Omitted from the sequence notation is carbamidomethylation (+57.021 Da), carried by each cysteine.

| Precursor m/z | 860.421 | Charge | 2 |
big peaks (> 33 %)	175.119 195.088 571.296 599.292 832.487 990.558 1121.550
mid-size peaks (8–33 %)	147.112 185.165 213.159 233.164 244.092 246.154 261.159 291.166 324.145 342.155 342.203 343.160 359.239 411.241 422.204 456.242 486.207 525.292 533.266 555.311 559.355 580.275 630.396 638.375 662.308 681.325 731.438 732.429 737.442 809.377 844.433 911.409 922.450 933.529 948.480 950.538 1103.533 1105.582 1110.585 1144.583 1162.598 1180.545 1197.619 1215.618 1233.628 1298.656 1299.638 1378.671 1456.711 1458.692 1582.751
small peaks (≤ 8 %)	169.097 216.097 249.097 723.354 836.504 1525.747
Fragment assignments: 147.112 is y1 | 291.166 is y3 | 422.204 is y4 | 580.275 is y6 | 681.325 is y7 | 911.409 is y9 | 1121.550 is y11 | 1378.671 is y14 | 1525.747 is y15 | 1582.751 is y16 | 195.088 is b2 | 342.155 is b3 | 486.207 is b5 | 599.292 is b6 | 1298.656 is b13 | 1103.533 is y11-H2O | 324.145 is b3-H2O | 571.296 is a6
Proposed peptide: HGFSGIPITETGTMGSK - high, 99%
Mods: none | Bonds covered: 11 of 16 | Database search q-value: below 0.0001 | Protein: Inosine-5'-monophosphate dehydrogenase 1 (IMPDH1, P20839) | Species: Homo sapiens

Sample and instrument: Derived from Homo sapiens. Sample conditions: material: primary meningeal cells; extract: tryptic digest, total proteome. The peptides result from digestion with trypsin. Tandem mass spectra were obtained on Q Exactive HF.